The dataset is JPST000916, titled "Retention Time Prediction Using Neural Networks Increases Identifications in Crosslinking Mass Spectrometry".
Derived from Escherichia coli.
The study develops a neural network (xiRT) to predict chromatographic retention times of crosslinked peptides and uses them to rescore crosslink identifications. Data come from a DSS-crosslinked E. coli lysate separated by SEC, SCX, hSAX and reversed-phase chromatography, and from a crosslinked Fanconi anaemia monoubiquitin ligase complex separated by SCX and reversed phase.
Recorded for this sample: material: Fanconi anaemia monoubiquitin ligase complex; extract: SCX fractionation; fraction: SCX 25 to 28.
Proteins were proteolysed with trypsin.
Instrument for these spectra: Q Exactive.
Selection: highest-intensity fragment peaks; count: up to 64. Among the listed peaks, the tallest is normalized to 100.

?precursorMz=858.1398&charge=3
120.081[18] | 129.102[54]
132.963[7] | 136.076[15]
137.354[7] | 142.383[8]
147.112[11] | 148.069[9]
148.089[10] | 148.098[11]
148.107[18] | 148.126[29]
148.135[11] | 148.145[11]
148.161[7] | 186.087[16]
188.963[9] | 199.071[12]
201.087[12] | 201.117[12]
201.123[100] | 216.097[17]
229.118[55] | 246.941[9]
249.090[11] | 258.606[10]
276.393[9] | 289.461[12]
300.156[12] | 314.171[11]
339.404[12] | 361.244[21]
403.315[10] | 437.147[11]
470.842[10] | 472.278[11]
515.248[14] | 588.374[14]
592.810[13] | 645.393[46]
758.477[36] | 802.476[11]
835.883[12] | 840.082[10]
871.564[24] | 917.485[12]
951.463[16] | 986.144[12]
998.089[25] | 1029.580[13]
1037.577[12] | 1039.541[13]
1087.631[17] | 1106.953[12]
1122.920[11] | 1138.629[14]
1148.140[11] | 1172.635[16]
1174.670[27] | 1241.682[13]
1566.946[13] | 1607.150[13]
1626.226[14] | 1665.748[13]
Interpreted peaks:
* 147.112 = y1
* 361.244 = y3
* 588.374 = y5
* 645.393 = y6
* 758.477 = y7
* 871.564 = y8
* 1087.631 = y10
* 1174.670 = y11
* 1029.580 = y19²⁺
* 1172.635 = y22²⁺
* 229.118 = b2
* 300.156 = b3
* 515.248 = b5
* 1037.577 = b10
* 592.810 = b11²⁺
* 129.102 = y1-H2O
* 472.278 = y4-NH3
* 201.123 = a2
* 186.087 = internal-AN
* 216.097 = internal-NT
* 249.090 = internal-M[+15.9949]T
Putative IDs:
1. DIANTGLRPVM[+15.9949]TLSSEIIGVQTLK 99%
Mods: oxidation on M11
Share of listed intensity explained: 51%
Cleavages seen: 13 of 23
Protein: Alanine racemase, catabolic (dadX, Q8X4I9)
Protein positions: 223-246
Measured neutral mass: 2571.398 Da
Residues the ladder does not order: D1-I2, N4-T5, G6-V10, T12-L13, S15-E16, V20-Q21, T22-L23